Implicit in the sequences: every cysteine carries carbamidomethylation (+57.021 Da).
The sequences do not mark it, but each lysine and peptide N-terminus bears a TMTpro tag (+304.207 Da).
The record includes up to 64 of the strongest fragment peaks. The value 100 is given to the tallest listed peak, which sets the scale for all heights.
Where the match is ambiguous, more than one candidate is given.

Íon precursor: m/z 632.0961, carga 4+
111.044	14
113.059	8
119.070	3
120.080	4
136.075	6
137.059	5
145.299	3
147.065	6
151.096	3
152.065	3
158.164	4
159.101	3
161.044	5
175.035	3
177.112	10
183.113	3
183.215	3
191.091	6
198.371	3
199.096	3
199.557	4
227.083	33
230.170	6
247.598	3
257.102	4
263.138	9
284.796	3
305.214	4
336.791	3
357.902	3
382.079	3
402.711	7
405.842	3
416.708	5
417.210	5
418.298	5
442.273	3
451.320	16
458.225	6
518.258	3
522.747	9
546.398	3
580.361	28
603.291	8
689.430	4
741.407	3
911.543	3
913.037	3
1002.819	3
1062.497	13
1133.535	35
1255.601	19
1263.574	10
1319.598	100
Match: HM(ox)GWTEAADLIISSIEK
Assignment confidence: highly likely
Could also be: none found
Modified residues: oxidation on M2
Calculated mass: 2524.3493 Da
Precursor error: +2.4 ppm
Intensity explained: 52%
Backbone bonds with an ion: 7 of 16
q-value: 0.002
Order not fixed by the main ion series: M2-W4, T5-E6, A8-D9, L10-I15
Peak labels:
305.214	cleaved tag
416.708	b4 2+
417.210	b4 2+ M+1
442.273	b1
451.320	y1
458.225	b5-H2O 2+
522.747	b6-H2O 2+
580.361	y2
1062.497	b6
1133.535	b7
1255.601	b9-CH4SO
1319.598	b9

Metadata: The sample was digested using trypsin. Mass spectrometer: Orbitrap Exploris 480. Where isotope peaks gave a fragment's charge, it was converted to its singly charged m/z.